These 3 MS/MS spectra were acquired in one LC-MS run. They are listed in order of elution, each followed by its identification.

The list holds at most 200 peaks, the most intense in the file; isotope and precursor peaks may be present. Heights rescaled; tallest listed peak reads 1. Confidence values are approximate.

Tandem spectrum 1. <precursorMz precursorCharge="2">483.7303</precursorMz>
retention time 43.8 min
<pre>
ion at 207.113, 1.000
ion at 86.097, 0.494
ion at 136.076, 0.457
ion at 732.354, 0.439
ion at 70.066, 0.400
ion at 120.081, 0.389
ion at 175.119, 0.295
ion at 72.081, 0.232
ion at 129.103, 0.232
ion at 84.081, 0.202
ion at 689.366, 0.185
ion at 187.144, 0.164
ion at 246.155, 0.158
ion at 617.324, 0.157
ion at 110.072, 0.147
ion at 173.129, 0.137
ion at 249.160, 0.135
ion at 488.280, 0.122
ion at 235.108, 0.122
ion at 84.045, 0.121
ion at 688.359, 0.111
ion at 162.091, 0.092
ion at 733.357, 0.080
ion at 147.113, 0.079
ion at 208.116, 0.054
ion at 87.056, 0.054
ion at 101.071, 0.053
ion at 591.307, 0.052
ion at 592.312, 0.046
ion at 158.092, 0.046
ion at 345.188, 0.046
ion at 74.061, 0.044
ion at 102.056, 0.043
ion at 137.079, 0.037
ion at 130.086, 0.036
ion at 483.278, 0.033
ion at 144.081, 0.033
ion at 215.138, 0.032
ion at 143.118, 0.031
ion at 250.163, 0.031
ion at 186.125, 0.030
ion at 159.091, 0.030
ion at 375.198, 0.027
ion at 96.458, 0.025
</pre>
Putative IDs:
1. SFDELEAR [high]
Labelled peaks:
a2: 207.113
imm L/I: 86.097
y6: 732.354
imm F: 120.081
y1: 175.119
y2: 246.155
y5: 617.324
y4: 488.280
b2: 235.108
imm E-18: 84.045
y6 isotope: 733.357
a2 isotope: 208.116
y1-17: 158.092
imm E: 102.056
y3: 375.198

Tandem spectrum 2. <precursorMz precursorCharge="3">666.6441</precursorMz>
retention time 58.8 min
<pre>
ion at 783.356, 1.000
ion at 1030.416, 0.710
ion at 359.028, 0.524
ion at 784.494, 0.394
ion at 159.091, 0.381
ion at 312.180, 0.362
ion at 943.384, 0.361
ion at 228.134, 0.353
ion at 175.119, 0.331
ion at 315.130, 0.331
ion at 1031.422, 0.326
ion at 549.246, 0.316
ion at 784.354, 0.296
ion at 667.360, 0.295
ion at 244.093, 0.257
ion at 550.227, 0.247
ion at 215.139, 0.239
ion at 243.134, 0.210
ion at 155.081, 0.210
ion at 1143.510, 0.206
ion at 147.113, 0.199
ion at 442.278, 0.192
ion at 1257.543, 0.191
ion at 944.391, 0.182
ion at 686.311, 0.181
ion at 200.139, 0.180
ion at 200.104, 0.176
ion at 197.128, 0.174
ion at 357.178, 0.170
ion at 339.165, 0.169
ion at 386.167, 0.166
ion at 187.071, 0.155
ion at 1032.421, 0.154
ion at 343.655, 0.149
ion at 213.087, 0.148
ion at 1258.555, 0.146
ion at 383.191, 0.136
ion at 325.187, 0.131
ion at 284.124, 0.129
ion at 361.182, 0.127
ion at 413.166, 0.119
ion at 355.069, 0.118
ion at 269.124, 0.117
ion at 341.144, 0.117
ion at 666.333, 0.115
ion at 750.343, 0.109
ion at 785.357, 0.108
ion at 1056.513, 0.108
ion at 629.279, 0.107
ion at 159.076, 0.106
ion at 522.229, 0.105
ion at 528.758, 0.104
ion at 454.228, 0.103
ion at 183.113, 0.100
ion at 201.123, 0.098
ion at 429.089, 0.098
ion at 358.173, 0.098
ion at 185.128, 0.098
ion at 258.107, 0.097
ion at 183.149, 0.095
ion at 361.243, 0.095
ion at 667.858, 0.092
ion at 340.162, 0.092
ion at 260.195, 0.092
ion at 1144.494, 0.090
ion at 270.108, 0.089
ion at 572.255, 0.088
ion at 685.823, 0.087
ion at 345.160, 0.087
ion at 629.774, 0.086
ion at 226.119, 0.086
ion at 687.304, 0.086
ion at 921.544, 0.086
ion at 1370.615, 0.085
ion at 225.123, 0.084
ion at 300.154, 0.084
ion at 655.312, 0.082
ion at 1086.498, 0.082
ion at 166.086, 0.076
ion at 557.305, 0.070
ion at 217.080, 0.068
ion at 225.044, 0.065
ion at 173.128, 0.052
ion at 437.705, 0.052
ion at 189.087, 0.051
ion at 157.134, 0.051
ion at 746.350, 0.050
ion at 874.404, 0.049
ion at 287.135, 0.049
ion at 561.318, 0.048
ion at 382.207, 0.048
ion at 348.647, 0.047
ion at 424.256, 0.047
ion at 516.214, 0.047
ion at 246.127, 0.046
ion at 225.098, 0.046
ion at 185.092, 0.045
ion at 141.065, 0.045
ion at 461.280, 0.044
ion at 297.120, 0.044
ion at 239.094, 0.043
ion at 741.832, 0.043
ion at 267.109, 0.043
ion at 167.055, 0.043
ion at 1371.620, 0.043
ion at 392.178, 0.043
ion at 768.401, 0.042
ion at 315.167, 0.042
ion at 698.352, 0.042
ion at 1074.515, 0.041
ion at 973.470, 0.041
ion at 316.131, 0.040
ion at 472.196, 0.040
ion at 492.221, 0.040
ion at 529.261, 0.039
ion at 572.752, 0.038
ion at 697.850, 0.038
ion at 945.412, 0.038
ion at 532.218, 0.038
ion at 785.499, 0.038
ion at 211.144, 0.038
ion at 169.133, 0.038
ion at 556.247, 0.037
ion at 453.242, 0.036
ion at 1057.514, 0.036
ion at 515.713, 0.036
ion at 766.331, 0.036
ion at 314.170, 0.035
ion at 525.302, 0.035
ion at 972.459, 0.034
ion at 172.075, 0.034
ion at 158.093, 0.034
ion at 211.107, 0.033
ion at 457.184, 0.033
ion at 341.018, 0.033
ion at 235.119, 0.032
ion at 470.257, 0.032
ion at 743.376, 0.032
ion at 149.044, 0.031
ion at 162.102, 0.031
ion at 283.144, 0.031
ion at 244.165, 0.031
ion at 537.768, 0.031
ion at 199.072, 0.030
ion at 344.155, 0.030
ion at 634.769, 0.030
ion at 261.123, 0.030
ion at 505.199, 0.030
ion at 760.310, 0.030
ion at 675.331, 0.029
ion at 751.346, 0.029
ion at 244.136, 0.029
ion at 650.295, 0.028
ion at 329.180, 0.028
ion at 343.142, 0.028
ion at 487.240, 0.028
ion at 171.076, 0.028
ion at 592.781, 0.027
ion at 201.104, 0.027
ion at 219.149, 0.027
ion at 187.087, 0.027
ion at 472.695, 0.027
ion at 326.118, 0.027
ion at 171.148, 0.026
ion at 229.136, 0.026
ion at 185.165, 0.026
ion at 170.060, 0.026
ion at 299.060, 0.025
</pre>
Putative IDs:
1. AGADALELNLSC[Carbamidomethyl]PHGMGER [high]
Labelled peaks:
y7: 783.356
y9: 1030.416
y8: 943.384
y1: 175.119
b4: 315.130
y9 isotope: 1031.422
y5: 549.246
y7 isotope: 784.354
GAD internal: 244.093
y10: 1143.510
y11: 1257.543
y8 isotope: 944.391
y6: 686.311
b3: 200.104
ELN internal: 357.178
ELN-18 internal: 339.165
b5: 386.167
y9 2nd isotope: 1032.421
y6^2: 343.655
y11 isotope: 1258.555
y3: 361.182
y13^2: 750.343
y7 2nd isotope: 785.357
y11^2: 629.279
a5: 358.173
ADA internal: 258.107
y10^2: 572.255
y12^2: 685.823
y12: 1370.615
DAL internal: 300.154
y2-17: 287.135
b4-18: 297.120
y13-17^2: 741.832
y12 isotope: 1371.620
y7^2: 392.178
NLS internal: 315.167
b4 isotope: 316.131
y8^2: 472.196
y4: 492.221
y10^2 isotope: 572.752
y5-17: 532.218
y9^2: 515.713
y7-17: 766.331
ALE internal: 314.170
y1-17: 158.093
LELN internal: 470.257
y6^2 isotope: 344.155
y8^2 isotope: 472.695

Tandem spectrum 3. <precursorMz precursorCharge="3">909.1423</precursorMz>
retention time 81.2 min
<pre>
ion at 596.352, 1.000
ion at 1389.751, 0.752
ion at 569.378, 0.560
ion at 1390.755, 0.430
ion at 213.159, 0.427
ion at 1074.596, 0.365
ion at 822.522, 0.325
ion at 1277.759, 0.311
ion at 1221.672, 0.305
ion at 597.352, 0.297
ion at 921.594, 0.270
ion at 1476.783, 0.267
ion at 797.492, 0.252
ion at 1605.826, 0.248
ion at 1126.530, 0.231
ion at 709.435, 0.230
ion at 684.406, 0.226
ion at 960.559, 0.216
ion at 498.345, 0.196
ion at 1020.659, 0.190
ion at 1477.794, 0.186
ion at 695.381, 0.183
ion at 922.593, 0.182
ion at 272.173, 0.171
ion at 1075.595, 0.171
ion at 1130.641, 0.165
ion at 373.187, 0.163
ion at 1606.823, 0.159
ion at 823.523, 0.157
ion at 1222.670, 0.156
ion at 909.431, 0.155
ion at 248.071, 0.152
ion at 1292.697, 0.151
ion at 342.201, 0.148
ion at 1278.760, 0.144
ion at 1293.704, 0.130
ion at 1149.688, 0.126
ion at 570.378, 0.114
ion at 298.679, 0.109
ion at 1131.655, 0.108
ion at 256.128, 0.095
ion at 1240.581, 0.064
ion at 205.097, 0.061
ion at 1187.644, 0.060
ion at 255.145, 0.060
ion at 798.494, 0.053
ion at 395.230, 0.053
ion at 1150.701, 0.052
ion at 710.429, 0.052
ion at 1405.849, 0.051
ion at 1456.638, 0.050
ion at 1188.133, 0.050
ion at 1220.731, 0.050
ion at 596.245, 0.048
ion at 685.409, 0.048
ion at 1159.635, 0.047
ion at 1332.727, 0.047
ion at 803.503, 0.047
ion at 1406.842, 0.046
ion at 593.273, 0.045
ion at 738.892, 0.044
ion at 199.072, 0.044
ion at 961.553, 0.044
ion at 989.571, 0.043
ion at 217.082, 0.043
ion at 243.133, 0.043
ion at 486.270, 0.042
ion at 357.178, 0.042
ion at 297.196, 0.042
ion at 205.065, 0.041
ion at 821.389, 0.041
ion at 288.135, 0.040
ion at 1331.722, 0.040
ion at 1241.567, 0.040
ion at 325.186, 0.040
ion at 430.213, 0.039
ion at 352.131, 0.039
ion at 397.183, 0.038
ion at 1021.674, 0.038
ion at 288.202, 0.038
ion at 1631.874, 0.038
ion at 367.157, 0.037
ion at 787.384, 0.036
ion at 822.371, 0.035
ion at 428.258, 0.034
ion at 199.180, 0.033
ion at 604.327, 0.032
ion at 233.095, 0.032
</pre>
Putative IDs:
1. GFM[Oxidation]GPNQLADC[Carbamidomethyl]LKGAEVVLIPAGVPR [high]
Labelled peaks:
y6: 596.352
y8: 822.522
y13: 1277.759
y6 isotope: 597.352
y9: 921.594
y7: 709.435
y10: 1020.659
y9 isotope: 922.593
y2: 272.173
y8 isotope: 823.523
y13 isotope: 1278.760
y11: 1149.688
y6^2: 298.679
b2: 205.097
y23^2: 1187.644
y2-17: 255.145
y11 isotope: 1150.701
y14: 1405.849
y12: 1220.731
y14 isotope: 1406.842
y19^2: 989.571
GAEV internal: 357.178
b3-64: 288.135
PAGV internal: 325.186
b3: 352.131
GPNQ internal: 397.183
y4: 428.258

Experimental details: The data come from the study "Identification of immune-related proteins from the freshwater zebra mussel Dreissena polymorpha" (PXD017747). Derived from Dreissena polymorpha. Digested with trypsin. Measurements were performed with Q Exactive HF as the instrument.